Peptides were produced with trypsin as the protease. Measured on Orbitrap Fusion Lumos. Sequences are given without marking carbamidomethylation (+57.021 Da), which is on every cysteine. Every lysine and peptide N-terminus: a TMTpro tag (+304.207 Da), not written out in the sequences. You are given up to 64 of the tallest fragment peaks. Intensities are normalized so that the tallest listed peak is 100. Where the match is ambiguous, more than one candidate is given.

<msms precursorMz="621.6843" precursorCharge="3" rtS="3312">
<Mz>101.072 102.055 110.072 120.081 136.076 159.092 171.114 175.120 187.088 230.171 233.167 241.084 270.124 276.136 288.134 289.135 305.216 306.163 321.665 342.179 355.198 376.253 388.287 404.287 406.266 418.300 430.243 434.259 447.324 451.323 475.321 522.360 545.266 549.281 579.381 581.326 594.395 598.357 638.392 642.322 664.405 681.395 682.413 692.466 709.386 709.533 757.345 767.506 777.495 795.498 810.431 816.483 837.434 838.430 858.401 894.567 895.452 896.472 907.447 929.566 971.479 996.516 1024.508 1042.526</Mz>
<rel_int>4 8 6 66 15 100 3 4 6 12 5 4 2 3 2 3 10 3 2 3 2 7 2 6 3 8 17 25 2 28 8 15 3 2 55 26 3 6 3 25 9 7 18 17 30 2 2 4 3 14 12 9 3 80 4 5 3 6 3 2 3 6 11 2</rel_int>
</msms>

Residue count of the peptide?
Residues: 10.

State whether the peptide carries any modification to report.
No, there is none to report.

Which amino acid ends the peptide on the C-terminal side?
Residue: lysine (K).

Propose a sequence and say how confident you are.
#1 EFQEWFLGAK | almost certain

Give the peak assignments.
101.072 = imm Q | 102.055 = imm E | 120.081 = imm F | 159.092 = imm W | 171.114 = internal-LG | 276.136 = internal-FQ | 305.216 = intact tag | 406.266 = a1 | 434.259 = b1 | 451.323 = y1 | 522.360 = y2 | 579.381 = y3 | 581.326 = b2 | 681.395 = a3 | 692.466 = y4 | 709.386 = b3 | 810.431 = a4 | 838.430 = b4 | 996.516 = a5 | 1024.508 = b5
Likely co-fragmented peptide: LYTLVLTDPDAPSR/3 at m/z 622.35, with 175.120 = y1 | 430.243 = y4 | 545.266 = y5 | 642.322 = y6 | 682.413 = b3 | 795.498 = b4 | 858.401 = y8 | 894.567 = b5 | 971.479 = y9